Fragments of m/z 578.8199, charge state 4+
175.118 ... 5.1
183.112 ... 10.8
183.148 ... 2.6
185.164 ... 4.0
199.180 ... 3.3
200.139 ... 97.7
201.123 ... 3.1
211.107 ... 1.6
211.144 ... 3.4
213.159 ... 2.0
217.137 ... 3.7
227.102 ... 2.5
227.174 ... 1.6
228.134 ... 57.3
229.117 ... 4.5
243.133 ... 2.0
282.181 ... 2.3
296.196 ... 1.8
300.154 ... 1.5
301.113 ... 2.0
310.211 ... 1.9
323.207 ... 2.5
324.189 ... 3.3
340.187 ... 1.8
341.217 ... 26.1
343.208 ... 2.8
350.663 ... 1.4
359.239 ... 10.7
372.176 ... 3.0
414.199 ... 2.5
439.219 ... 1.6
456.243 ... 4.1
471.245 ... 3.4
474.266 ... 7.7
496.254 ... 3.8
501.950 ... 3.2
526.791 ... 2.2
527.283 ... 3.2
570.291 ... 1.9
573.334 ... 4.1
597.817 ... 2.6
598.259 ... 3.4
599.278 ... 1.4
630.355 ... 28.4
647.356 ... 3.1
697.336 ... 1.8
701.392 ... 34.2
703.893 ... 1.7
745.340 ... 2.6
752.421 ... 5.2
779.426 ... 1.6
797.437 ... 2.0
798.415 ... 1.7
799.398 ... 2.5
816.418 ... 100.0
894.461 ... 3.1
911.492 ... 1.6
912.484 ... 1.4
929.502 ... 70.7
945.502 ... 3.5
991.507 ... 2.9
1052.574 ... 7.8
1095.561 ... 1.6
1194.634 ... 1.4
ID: not identified

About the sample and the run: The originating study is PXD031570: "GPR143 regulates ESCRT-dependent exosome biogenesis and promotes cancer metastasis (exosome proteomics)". Taxon: Homo sapiens. Sample conditions: strain: MCF7; material: exosomes. The spectra were recorded on Q Exactive.